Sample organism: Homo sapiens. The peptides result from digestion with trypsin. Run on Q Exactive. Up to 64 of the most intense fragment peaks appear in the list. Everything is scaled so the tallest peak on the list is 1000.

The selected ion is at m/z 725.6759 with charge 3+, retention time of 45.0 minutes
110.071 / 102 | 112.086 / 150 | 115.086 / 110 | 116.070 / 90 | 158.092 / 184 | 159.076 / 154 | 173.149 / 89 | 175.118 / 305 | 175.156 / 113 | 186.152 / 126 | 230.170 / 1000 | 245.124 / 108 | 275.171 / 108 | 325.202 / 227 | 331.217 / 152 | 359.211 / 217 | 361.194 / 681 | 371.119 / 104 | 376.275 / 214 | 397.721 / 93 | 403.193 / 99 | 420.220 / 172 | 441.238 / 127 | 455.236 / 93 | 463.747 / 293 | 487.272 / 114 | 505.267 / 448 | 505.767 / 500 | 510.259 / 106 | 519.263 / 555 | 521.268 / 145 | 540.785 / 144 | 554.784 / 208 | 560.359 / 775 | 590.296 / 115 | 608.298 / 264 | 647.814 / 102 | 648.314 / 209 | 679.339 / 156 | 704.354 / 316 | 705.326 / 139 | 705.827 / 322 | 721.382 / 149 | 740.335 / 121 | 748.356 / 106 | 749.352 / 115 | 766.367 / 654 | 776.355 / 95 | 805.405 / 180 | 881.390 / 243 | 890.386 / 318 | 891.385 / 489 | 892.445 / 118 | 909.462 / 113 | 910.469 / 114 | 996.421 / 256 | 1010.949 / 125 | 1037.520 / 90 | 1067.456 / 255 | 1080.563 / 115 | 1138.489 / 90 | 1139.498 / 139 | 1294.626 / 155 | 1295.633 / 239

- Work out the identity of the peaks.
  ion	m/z
whole tag	230.17
b_4^2	361.19
y_8	766.37
b_7^2	519.26
b_4-17	704.35
y_1	175.12
y_6	608.30
y_10	996.42
y_11	1067.46
y_9	881.39
b_10 13C	1295.63
b_8^2	554.78
y_1-17	158.09
b_5-17	805.41
y_4	420.22
y_7	679.34
b_10	1294.63
int. SA	159.08
imm(R-17)	112.09
b_4	721.38
y_5	521.27
b_11^2	705.33
b_12-17^2	740.34
b_9^2	590.30
b_6 13C	910.47
b_6	909.46
b_2^2	275.17
y_2-17	245.12
b_7-18^2	510.26
y_8-18	748.36
b_10^2	647.81
y_4-17	403.19
b_6^2	455.24
b_7	1037.52
y_12	1138.49

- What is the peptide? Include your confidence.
  (+229.16)-YRGDTSQAADDSASTTGSR (confident, 99%)

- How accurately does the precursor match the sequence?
  By calculation the m/z is 725.6752, which means an error of +0.9 ppm.

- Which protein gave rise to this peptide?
  Zinc finger and BTB domain-containing protein 1 (ZBTB1, Q9Y2K1), residues 284 to 302.

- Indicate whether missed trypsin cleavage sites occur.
  Missed cleavage count: 1; located after R2.

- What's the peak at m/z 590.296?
  m/z 590.296 is labelled b_9^2, which refers to the first 9 residues (YRGDTSQAA), charge 2+.